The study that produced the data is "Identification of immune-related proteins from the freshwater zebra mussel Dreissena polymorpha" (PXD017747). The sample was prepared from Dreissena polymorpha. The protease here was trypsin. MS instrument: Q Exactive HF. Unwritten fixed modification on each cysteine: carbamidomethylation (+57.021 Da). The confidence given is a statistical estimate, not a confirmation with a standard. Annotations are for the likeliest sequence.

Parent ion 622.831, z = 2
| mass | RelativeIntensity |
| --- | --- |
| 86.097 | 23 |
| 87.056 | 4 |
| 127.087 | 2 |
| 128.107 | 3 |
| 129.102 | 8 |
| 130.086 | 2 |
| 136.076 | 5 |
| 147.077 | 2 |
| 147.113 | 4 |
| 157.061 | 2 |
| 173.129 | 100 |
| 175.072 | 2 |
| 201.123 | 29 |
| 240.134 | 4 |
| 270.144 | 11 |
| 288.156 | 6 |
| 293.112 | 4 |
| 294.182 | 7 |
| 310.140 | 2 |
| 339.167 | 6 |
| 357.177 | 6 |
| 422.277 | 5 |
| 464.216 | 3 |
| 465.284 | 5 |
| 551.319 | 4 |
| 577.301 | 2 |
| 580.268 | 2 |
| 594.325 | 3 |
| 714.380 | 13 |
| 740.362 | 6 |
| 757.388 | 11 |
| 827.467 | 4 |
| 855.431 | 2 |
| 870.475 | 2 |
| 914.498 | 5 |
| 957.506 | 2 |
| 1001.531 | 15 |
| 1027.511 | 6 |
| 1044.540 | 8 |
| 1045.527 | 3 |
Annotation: y1+ +K at 147.11, y2+ +F at 294.18, y3+ +K[Carbamyl] at 465.28, y4+ +E at 594.33, y5+ +Y at 757.39, y6+ +I at 870.48, y7+ +S at 957.51, y8+ +S at 1044.54, b2+ +SL at 201.12, b3+ +S at 288.16, y1-H2O+ at 129.10, y1-NH3+ at 130.09, y4-NH3+ at 577.30, y5-NH3+ at 740.36, y8-NH3+ at 1027.51, b3-H2O+ at 270.14, b4-H2O+ at 357.18, a2+ at 173.13, int. SS-CO at 147.08, int. SS-H2O at 157.06, int. SS at 175.07, int. YE at 293.11, int. YEK[Carbamyl] at 464.22, imm. L/I at 86.10, imm. Y at 136.08
First choice: SLSSIYEK[Carbamyl]FK
Chance of being right: 85%
Competing matches: none of these - 15%
Formula: C57H89N13O18 | Matched intensity: 78% | Protein: Vitellogenin domain-containing protein (DPMN_192633, A0A9D4BFA6) | Position in protein: 1379-1388 | Protein's organism: Dreissena polymorpha